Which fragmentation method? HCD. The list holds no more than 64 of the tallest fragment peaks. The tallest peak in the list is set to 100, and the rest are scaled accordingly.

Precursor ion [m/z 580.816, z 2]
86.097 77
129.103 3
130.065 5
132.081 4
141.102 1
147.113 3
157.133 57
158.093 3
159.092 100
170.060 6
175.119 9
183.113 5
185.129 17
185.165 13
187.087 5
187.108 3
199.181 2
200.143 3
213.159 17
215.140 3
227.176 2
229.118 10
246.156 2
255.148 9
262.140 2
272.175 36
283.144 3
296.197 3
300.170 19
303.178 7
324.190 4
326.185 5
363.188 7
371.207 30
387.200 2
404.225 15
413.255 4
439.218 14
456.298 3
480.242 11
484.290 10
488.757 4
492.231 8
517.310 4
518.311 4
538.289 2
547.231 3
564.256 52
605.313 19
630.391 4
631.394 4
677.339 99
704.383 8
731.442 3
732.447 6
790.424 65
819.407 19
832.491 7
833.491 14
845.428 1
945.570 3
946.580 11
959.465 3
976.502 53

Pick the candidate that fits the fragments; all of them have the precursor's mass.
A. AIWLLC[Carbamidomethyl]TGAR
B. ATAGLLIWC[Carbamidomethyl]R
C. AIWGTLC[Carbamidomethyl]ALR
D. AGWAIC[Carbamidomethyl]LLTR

Candidate A, AIWLLC[Carbamidomethyl]TGAR. b and y ions matched in the spectrum: 12 for A, 1 for B, 6 for C and 1 for D.

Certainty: firm, 99%
Matched peaks: 86.10 [imm L/I]; 157.13 [a2+]; 158.09 [y1-NH3+]; 159.09 [imm W]; 175.12 [y1+]; 185.13 [b2+]; 199.18 [int(LL-CO)]; 227.18 [int(LL)]; 246.16 [y2+]; 272.18 [int(IW-CO)]; 300.17 [int(IW)]; 303.18 [y3+]; 371.21 [b3+]; 387.20 [y4-NH3+]; 404.23 [y4+]; 413.26 [int(IWL)]; 456.30 [a4+]; 480.24 [y8-NH3++]; 484.29 [b4+]; 488.76 [y8++]; 547.23 [y5-NH3+]; 564.26 [y5+]; 677.34 [y6+]; 790.42 [y7+]; 976.50 [y8+]